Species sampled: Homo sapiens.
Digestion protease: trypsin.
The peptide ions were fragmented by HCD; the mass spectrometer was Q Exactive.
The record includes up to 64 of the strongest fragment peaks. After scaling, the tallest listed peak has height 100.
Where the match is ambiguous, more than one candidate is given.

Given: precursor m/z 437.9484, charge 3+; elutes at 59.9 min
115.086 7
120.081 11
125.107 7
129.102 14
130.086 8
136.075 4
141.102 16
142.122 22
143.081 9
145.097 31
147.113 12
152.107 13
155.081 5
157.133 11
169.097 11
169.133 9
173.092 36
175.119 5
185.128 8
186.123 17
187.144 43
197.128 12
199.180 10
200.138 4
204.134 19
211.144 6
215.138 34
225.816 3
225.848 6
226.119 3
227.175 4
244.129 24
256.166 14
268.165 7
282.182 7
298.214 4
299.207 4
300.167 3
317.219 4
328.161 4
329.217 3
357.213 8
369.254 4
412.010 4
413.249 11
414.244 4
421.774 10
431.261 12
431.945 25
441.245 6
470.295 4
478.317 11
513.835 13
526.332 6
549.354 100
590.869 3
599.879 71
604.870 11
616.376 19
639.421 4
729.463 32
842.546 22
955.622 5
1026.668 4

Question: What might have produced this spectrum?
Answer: LTAALILK[Carbamidomethyl]NIGK
Est. probability: 0.90

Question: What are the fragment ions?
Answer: 147.11 y1 +K, 204.13 y2 +G, 317.22 y3 +I, 431.26 y4 +N, 616.38 y5 +K[Carbamidomethyl], 729.46 y6 +L, 842.55 y7 +I, 421.77 y7^2, 955.62 y8 +L, 478.32 y8^2, 1026.67 y9 +A, 513.84 y9^2, 549.35 y10^2 +A, 599.88 y11^2 +T, 215.14 b2 +LT, 357.21 b4 +AA, 470.30 b5 +L, 129.10 y1-H2O, 130.09 y1-NH3, 186.12 y2-H2O, 299.21 y3-H2O, 413.25 y4-H2O, 590.87 y11-H2O^2, 197.13 b2-H2O, 268.17 b3-H2O, 187.14 a2, 329.22 a4, 431.95 parent-H2O^3, 115.09 int. AA-CO, 143.08 int. AA, 145.10 int. TA-CO, 155.08 int. TA-H2O, 157.13 int. AL-CO, 173.09 int. TA, 185.13 int. AL, 199.18 int. LI-CO, 226.12 int. TAA-H2O, 227.18 int. LI, 244.13 int. TAA, 256.17 int. AAL, 298.21 int. ALI, 300.17 int. K[Carbamidomethyl]N, 526.33 int. ILK[Carbamidomethyl]N

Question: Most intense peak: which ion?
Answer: The identity of the m/z 549.354 peak is y10^2: the last 10 residues (AALILKNIGK), charge 2+.